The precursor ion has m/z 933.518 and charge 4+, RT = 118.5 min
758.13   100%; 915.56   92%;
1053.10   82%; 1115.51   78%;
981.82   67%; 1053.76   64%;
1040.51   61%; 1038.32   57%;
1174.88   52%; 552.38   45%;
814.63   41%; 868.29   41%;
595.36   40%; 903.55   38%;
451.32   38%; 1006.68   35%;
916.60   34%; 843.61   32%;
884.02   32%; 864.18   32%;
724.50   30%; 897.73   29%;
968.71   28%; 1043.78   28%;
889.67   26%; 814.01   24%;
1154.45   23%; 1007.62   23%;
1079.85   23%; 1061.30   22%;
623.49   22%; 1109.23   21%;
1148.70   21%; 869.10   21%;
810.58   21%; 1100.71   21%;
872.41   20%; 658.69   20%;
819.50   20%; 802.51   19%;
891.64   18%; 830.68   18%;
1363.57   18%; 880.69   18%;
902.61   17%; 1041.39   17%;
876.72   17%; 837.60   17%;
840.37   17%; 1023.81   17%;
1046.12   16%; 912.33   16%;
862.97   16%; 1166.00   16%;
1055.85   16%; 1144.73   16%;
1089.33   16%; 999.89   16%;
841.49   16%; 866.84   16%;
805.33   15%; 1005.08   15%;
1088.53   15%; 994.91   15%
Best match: (+304.21)-LQALIYPVLQALDFNTPSYQQNVNTPILPR, probability 0.90
PTMs: a TMTpro tag on the N-terminus
Explained intensity: 15%
Source protein: Neutral cholesterol ester hydrolase 1 (NCEH1, Q6PIU2)
Neutral mass: 3730.043 Da
Annotation: y5 595.36 | b6 1006.68 | b5 843.61 | y14²⁺ 814.01 | b6 iso1 1007.62 | y19²⁺ 1109.23 | y7 810.58 | y8-H2O 891.64 | y24²⁺ 1363.57 | y9 1023.81 | y20²⁺ 1144.73 | y17²⁺ 994.91

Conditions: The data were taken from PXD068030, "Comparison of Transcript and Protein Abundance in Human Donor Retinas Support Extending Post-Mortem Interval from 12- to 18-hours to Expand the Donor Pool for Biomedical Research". Sample: Homo sapiens. Experimental condition: material: retina (macular punch inferior to fovea); mixed in multiplex: post-mortem interval 12 h and 18 h, 7 donors; fraction: high pH fraction 50% acetonitrile. Protease: trypsin. The peptide ions were fragmented by CID; the mass spectrometer was Orbitrap Eclipse. Fragment tolerance: 0.5 m/z.